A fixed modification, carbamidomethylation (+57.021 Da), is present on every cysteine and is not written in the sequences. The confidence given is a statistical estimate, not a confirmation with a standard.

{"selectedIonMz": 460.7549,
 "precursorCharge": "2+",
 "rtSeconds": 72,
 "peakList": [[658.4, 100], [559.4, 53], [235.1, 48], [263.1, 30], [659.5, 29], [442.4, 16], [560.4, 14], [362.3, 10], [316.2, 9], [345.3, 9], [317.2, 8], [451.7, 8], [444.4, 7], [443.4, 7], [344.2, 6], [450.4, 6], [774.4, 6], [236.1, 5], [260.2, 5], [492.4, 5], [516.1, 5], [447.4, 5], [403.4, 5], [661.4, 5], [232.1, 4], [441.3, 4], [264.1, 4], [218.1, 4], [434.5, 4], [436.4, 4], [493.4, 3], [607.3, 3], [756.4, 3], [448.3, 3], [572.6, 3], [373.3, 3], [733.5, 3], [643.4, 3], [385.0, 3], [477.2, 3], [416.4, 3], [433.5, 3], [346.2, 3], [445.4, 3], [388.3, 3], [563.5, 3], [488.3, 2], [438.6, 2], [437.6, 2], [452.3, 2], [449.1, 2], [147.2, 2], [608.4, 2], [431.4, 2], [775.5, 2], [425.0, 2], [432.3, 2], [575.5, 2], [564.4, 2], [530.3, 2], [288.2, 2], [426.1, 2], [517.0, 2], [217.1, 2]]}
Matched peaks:
- 147.2: y1
- 260.2: y2
- 373.3: y3
- 444.4: y4
- 559.4: y5
- 658.4: y6
- 263.1: b2
- 362.3: b3
- 477.2: b4
- 661.4: b6
- 774.4: b7
- 344.2: b3-18
- 345.3: b3-17
- 530.3: b5-18
- 643.4: b6-18
- 756.4: b7-18
- 235.1: a2
- 445.4: y4 13C
- 560.4: y5 13C
- 659.5: y6 13C
- 775.5: b7 13C
Best match: N[+0.9840]FVDAIIK
Estimated confidence: 98%
Other contenders: none close
Modifications: deamidation on N1 | Formula: C43H69N9O13 | Precursor mass error: -6.8 ppm | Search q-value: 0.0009 | Precursor neutral mass: 919.495 Da | Order not shown by the fragments: N1-F2

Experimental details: The peptides come from proteins digested with trypsin. Acquisition was done on LTQ Orbitrap Velos. Fragment tolerance: 0.5 m/z.